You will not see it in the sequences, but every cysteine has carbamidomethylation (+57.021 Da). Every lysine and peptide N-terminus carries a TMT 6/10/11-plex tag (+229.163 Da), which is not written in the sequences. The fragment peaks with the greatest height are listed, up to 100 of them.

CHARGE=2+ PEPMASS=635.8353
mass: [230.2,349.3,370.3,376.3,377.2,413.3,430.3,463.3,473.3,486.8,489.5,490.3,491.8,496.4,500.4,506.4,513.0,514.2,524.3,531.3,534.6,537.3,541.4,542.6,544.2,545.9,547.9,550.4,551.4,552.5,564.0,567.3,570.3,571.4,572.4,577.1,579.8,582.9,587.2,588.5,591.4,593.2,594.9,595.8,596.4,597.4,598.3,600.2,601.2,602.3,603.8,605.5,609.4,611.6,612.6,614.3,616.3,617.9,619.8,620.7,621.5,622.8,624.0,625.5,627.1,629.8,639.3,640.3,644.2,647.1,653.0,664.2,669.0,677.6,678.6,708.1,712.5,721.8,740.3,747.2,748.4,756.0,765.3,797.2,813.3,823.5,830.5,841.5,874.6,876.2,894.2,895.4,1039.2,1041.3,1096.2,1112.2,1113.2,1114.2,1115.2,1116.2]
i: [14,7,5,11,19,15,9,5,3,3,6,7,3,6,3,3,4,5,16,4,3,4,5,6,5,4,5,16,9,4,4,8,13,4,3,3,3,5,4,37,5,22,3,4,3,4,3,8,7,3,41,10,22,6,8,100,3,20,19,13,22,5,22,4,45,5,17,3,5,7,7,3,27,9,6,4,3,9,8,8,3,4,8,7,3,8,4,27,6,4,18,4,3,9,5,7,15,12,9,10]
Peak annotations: y4 = 430.3 | y5 +T = 531.3 | b1 +F = 377.2 | b2 +F = 524.3 | b3 +D = 639.3 | b4 +T = 740.3 | b5 +T = 841.5 | y4-17 = 413.3 | y5-17 = 514.2 | y6-18 = 614.3 | b2-18 = 506.4 | b5-18 = 823.5 | a1 = 349.3 | a2 = 496.4 | precursor-18(2+) = 627.1 | b3 isotope = 640.3
Best candidate: FFDTTPTGR
Estimated confidence: 0.99
Close rivals: none in contention
PTMs: only the fixed ones; Chemical formula: C55[13C]4H88N13[15N]O17; Mass error: +0.3 ppm; Bonds covered: 5 of 8; Measured neutral mass: 1269.656 Da; Residues the ladder does not order: P6-R9

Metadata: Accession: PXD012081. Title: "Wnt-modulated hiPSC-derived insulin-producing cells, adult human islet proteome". The sample is from Homo sapiens. Conditions of this sample: run type: fraction series; material: hiPSC-derived pancreatic endocrine cells and adult pancreatic islets (mixed in TMT pool); extract: basic pH reversed-phase peptide fraction. Proteolytic enzyme: trypsin. Mass spectrometer Orbitrap Fusion, fragmentation CID. Fragment tolerance: 0.5 m/z.